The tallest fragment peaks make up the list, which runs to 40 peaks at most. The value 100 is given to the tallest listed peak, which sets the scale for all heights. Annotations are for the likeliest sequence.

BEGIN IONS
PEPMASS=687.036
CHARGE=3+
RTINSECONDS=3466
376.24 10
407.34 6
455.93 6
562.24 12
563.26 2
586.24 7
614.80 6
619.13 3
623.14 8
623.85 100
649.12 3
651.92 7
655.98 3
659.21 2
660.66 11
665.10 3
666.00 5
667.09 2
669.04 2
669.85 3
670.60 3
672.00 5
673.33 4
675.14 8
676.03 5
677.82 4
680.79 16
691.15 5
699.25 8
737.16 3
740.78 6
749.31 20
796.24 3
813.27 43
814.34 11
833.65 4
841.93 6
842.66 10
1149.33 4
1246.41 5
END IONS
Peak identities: 376.24 [y1 +K(tmt)] | 562.24 [y2 +W] | 691.15 [y3 +E] | 1149.33 [y7] | 1246.41 [y8 +P] | 623.85 [y8++] | 680.79 [y9++ +N] | 737.16 [y10++ +I] | 586.24 [b3 +K(tmt)VE] | 699.25 [b4 +I] | 813.27 [b5 +N] | 619.13 [b9++] | 749.31 [b11++ +ME] | 673.33 [y3-H2O] | 796.24 [b5-NH3] | 563.26 [y2 13C] | 814.34 [b5 13C]
Interpretation: K(tmt)VEINPPDDMEWK(tmt), probability 90%; (tmt)-KVEINPPDDMEWK(tmt), probability 10%
Chemical formula: C87[13C]8H149N19[15N]2O27S; Bonds covered: 8 of 12; Source protein: Protein SGT1 homolog (Sugt1, Q9CX34); Protein positions: 322-334; Species: Mus musculus; Precursor neutral mass: 2058.086 Da

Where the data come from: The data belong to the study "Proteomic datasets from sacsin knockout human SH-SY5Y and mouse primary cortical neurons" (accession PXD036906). Source species: Mus musculus. Proteins were proteolysed with trypsin. Frag. method: CID. Fragment tolerance: 0.5 m/z.